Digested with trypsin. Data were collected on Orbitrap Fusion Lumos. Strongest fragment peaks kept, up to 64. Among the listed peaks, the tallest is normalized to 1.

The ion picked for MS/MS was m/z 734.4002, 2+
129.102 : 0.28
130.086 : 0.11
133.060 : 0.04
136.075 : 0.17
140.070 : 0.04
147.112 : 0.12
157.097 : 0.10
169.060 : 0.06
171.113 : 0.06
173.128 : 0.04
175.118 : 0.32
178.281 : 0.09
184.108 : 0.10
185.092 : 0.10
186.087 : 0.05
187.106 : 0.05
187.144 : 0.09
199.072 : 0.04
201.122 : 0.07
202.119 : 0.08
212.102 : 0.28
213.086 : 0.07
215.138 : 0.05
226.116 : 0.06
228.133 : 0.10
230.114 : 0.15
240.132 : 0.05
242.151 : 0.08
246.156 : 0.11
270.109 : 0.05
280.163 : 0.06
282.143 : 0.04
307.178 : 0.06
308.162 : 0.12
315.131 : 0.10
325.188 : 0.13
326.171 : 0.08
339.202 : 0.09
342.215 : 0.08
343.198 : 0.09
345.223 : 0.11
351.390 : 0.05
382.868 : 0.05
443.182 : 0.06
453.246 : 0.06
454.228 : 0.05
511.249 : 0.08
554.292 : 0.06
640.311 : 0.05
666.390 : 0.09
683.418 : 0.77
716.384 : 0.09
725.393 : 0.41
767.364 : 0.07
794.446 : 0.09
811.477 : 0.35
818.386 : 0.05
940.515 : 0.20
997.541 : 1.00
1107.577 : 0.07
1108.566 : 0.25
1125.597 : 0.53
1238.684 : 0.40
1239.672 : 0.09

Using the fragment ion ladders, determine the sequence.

The precursor at m/z 734.4002, charge 2+, has a neutral mass of 1466.786 Da.

Reading the y ions from the C-terminus, with water plus a proton (19.018) as the start:
y1 175.118: +156.100 = R
y2 246.156: +71.038 = A
y3 345.223: +99.067 = V
y ion 683.418: +338.195 = an unread stretch
y ion 811.477: +128.059 = Q
y ion 940.515: +129.038 = E
y ion 997.541: +57.026 = G
y ion 1125.597: +128.056 = Q
y ion 1238.684: +113.087 = L/I
Gap between the last y ion and the whole peptide (MH+): 229.11 = possibly Q + T (order not shown)

Stepping through the b ions from the N-terminus, beginning from a proton (1.007):
b2 230.114: +229.107 = possibly Q + T (order not shown)
b3 343.198: +113.084 = L/I

That gives (229.107 Da)LQGEQ(338.195 Da)VAR; these steps do not settle the rest. L stands for leucine or isoleucine, which have the same mass.

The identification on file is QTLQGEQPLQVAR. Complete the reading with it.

229.107 Da is QT, whose residues add up to 229.106.
338.195 Da is PLQ, whose residues add up to 338.195.
The whole peptide comes to 1466.784 Da, against 1466.786 measured.

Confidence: high, 99%
Labelled peaks:
171.11: internal VA
175.12: y1
186.09: internal QG
187.14: internal TL-28
202.12: a2
212.10: b2-18
213.09: b2-17
215.14: internal TL
226.12: internal QP
228.13: internal QV
230.11: b2
242.15: internal LQ
246.16: y2
315.13: internal QGE
325.19: b3-18
326.17: b3-17
339.20: internal QPL
342.22: y6^2
343.20: b3
345.22: y3
453.25: b4-18
454.23: b4-17
511.25: b5-17
554.29: y10-18^2
666.39: y6-17
683.42: y6
725.39: prec-18^2
767.36: b7-18
794.45: y7-17
811.48: y7
940.52: y8
997.54: y9
1107.58: y10-18
1108.57: y10-17
1125.60: y10
1238.68: y11